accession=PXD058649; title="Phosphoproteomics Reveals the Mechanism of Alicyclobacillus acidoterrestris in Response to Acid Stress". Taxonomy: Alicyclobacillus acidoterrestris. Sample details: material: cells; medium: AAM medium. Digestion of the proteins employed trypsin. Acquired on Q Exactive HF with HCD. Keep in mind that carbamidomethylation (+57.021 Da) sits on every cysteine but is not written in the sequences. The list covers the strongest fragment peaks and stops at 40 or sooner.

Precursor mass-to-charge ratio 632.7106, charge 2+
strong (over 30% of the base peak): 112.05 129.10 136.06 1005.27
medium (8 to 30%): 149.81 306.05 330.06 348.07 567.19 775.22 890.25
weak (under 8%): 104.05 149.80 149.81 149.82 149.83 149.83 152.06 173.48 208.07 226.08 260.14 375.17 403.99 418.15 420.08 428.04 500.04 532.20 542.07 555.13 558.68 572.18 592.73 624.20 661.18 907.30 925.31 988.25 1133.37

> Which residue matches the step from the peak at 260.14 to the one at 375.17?
The separation is 115.03, consistent with aspartate (D) at residue mass 115.03.

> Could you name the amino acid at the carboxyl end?
The residue is arginine (R).

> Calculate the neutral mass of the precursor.
It comes to 1263.407 Da, via (m/z − 1.00728) × 2.

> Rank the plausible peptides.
{"MKDDNY[+79.9663]Y[+79.9663]R": "99%"}

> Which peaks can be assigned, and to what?
418.15 is y2; 661.18 is y3; 775.22 is y4; 890.25 is y5; 1005.27 is y6; 1133.37 is y7; 567.19 is y7²⁺; 260.14 is b2; 375.17 is b3; 988.25 is y6-NH3; 558.68 is y7-NH3²⁺; 104.05 is M immonium

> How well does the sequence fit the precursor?
From the calculated m/z, 632.7089, an error of +2.7 ppm follows.

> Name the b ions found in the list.
b2 and b3.

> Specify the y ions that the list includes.
y2, y3, y4, y5, y6 and y7.

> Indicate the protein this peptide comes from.
DUF1788 domain-containing protein (K1I37_02035, A0A9E6ZHA7), residues 175 to 182.